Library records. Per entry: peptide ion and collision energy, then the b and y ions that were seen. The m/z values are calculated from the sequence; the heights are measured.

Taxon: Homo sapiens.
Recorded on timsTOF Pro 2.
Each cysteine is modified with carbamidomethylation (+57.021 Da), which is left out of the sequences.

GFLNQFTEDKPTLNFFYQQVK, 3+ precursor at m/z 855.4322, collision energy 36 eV
432.224 (4011) "b4"
644.340 (4395) "y10++"
665.362 (7197) "y5"
707.351 (6650) "b6"
746.378 (8628) "b13++"
756.914 (8188) "y12++"
808.399 (6431) "b7"
812.430 (5552) "y6"
814.428 (3792) "y13++"
878.949 (6152) "y14++"
929.473 (7856) "y15++"
937.441 (5054) "b8"
959.499 (7197) "y7"
1003.007 (9561) "y16++"
1073.542 (10000) "y8"
1124.058 (5332) "y18++"
1180.563 (6152) "b10"
1180.600 (4231) "y19++"
1186.625 (6372) "y9"
1209.592 (7197) "b20++"
1384.726 (2417) "y11"

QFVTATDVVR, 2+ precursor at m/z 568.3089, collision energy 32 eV
276.134 (2537) "b2"
373.256 (4207) "y3"
375.203 (2219) "b3"
488.283 (4121) "y4"
589.330 (4036) "y5"
660.367 (5938) "y6"
761.415 (10000) "y7"
860.484 (6743) "y8"
1007.552 (3457) "y9"

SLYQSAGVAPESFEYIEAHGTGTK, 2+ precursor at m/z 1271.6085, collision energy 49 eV
463.251 (6299) "y5"
600.310 (3584) "y6"
650.314 (3584) "b6"
671.347 (6992) "y7"
707.336 (7744) "b7"
800.390 (8960) "y8"
806.404 (7285) "b8"
877.441 (4219) "b9"
913.474 (4045) "y9"
1076.537 (3237) "y10"
1352.648 (3931) "y12"
1665.776 (10000) "y15"

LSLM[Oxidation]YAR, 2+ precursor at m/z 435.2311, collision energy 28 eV
314.207 (8882) "b3"
409.219 (5947) "y3"
556.255 (10000) "y4"
669.339 (6177) "y5"
756.371 (3823) "y6"

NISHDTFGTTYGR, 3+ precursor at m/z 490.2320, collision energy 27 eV
334.654 (7012) "b6++"
395.204 (5918) "y3"
577.765 (4597) "y10++"
597.299 (6494) "y5"
621.281 (7124) "y11++"
654.321 (10000) "y6"
668.300 (7300) "b6"
872.390 (4541) "b8"
973.437 (5117) "b9"

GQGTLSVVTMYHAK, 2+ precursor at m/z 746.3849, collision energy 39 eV
344.156 (5859) "b4"
355.209 (5684) "y3"
457.241 (4978) "b5"
518.272 (6167) "y4"
643.341 (4141) "b7"
649.313 (4714) "y5"
742.409 (4272) "b8"
750.360 (8809) "y6"
843.457 (3833) "b9"
849.429 (2600) "y7"
948.497 (4890) "y8"
1035.529 (10000) "y9"
1148.613 (4758) "y10"
1249.661 (2556) "y11"
1274.620 (3657) "b12"
1306.682 (2864) "y12"

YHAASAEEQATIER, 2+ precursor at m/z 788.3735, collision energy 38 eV
301.130 (5400) "b2"
372.167 (3755) "b3"
443.204 (8101) "b4"
530.236 (10000) "b5"
589.330 (3459) "y5"
601.273 (3164) "b6"
730.315 (4219) "b7"
846.432 (970) "y7"
975.474 (4136) "y8"
1046.511 (2954) "y9"
1133.543 (3755) "y10"
1204.580 (3628) "y11"
1275.618 (422) "y12"
1401.628 (4136) "b13"